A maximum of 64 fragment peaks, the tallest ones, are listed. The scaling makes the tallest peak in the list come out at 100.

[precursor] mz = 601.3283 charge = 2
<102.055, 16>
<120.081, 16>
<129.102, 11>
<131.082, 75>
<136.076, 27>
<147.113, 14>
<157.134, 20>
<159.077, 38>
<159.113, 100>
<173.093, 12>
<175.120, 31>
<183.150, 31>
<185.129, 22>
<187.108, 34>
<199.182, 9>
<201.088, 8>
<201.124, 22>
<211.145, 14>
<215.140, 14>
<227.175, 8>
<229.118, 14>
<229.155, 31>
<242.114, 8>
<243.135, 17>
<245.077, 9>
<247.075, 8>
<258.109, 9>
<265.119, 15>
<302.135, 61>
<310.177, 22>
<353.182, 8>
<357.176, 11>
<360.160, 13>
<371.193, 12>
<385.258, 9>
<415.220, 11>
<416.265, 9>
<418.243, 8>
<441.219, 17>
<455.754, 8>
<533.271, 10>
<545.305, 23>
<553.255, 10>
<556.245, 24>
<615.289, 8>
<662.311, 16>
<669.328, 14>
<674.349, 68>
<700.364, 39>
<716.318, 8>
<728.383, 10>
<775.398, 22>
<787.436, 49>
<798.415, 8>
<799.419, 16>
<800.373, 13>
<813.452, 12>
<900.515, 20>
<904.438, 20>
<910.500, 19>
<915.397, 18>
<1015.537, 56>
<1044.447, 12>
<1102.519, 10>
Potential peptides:
#1 SVDLIEEQIR (prob. 99%)
PTMs: none
Theoretical neutral mass: 1200.6350 Da
Share of listed intensity explained: 38%
Cleavage: one end was not made by the enzyme
Order not fixed by the main ion series: S1-V2, Q8-I9
Assignments:
  102.06 E immonium
  159.11 a2
  175.12 y1
  187.11 b2
  302.14 b3
  353.18 int. EQI-H2O
  371.19 int. EQI
  415.22 b4
  416.27 y3
  545.31 y4
  674.35 y5
  787.44 y6
  900.52 y7
  1015.54 y8

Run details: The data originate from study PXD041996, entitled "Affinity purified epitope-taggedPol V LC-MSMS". Sample: Arabidopsis thaliana. Sample details: strain: T87 cell line; material: cultured cells; genotype: stably expressing 3xFLAG-10xHis-NRPE1 and GFP; extract: anti-FLAG affinity purified Pol V complex; medium: JPL3 medium. Digestion: trypsin. Spectra from Q Exactive, fragmentation method HCD.